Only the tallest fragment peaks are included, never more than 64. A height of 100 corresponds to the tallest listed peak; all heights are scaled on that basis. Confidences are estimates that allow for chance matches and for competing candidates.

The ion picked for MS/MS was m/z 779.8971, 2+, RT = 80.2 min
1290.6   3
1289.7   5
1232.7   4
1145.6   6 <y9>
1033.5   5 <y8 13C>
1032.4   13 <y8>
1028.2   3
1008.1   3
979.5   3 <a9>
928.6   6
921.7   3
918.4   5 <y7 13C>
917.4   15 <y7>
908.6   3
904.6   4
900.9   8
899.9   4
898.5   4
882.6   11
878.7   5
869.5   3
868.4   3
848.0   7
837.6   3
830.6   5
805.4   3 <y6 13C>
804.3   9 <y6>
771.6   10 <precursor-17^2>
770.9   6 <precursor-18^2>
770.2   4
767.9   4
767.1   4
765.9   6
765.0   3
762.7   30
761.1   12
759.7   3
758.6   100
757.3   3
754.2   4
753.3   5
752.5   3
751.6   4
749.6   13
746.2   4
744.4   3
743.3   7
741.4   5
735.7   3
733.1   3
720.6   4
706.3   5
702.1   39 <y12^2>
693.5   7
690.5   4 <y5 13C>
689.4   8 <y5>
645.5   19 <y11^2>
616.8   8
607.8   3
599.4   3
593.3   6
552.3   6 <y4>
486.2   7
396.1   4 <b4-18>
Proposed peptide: [Carbamyl]-LLGSLDIDHNQYK
Conf.: probable
Modifications: carbamylation on the N-terminus; Precursor mass error: +0.6 ppm; Intensity explained: 31%; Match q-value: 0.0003; Neutral mass: 1557.780 Da

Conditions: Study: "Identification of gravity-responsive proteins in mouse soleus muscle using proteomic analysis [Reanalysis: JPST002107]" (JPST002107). The sample material stems from Mus musculus. Recorded for this sample: strain: C57BL/6J; material: soleus muscle; treatment: hypergravity. Digestion of the proteins employed trypsin. The spectra were recorded on LTQ Orbitrap Elite. Expect fragment mass errors of up to 0.5 m/z.